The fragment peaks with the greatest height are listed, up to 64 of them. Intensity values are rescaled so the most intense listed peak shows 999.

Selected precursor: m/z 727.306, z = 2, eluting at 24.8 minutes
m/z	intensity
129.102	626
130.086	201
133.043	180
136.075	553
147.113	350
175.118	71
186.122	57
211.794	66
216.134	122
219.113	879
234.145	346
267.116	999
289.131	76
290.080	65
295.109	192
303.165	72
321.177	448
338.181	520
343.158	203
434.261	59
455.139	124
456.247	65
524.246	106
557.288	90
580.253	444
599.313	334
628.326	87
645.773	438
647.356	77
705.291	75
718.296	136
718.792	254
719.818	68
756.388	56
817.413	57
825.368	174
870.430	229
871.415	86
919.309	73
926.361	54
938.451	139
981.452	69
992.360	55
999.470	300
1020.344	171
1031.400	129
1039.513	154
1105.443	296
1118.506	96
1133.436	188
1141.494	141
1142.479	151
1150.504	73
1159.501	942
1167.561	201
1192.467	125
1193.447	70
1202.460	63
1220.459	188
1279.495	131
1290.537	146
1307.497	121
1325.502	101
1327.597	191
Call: unknown
Measured neutral mass: 1452.597 Da

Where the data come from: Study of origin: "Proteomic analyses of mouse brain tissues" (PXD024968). The sample comes from Mus musculus. Proteins were proteolysed with trypsin. Recorded with HCD fragmentation (instrument: Q Exactive HF).